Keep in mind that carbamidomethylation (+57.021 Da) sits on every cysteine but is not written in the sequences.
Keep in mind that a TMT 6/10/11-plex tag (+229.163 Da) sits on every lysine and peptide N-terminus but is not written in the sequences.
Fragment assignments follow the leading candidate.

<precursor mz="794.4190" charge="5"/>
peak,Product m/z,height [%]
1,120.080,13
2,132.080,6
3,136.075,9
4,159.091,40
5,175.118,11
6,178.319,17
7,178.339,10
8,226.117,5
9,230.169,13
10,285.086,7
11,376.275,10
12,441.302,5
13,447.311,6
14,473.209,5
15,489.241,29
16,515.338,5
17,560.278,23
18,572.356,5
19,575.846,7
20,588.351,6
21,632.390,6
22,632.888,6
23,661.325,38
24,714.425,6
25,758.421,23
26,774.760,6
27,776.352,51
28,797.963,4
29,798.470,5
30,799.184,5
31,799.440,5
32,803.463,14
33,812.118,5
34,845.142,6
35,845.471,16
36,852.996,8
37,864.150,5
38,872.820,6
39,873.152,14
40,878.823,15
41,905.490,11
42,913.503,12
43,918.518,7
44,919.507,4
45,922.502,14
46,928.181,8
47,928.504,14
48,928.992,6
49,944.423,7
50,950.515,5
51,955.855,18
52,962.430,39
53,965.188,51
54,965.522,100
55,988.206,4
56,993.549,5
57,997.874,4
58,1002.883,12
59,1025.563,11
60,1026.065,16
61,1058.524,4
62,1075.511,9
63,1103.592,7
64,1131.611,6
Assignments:
- y1, 175.118
- y4, 489.241
- y5, 560.278
- y6, 661.325
- y7, 776.352
- y8, 962.430
- y9, 1075.511
- b3, 515.338
- b4, 572.356
- b6, 758.421
- b7, 905.490
- b11^2+, 803.463
- b12^2+, 852.996
- b13^2+, 918.518
- b15^2+, 1025.563
- b18^3+, 812.118
- b19^3+, 845.142
- b20^3+, 878.823
- b21^3+, 922.502
- b22^3+, 965.188
- b23^3+, 1002.883
- y8-H2O, 944.423
- y8-NH3^2+, 473.209
- int(TKE), 588.351
- imm. F, 120.080
- imm. W, 159.091
- intact tag, 230.169
- b19^3+ isotope, 845.471
- b22^3+ isotope, 965.522
- b15^2+ isotope, 1026.065
Peptide call: ATIGADFLTKEVMVDDRLVTMQIWDTAGQER
Reliability: 99%
Modified residues: only the fixed ones; Chemical formula: C168[13C]8H285N43[15N]2O54S2; Theoretical neutral mass: 3967.0589 Da; Matched intensity: 71%; Bond coverage: 19 of 30; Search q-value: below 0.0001; Protein: Ras-related protein Rab-7a (RAB7A, P51149); Taxon: Homo sapiens; Neutral mass: 3967.059 Da; Order not fixed by the main ion series: A1-I3, A5-D6, L8-E11, V14-D15, D16-L18, G28-E30

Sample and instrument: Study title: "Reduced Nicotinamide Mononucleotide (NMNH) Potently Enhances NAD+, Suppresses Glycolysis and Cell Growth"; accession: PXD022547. The biological source of the sample is Homo sapiens. Experimental condition: material: cultured cells. Digested with trypsin. The instrument was Orbitrap Fusion Lumos, and the fragmentation method was HCD.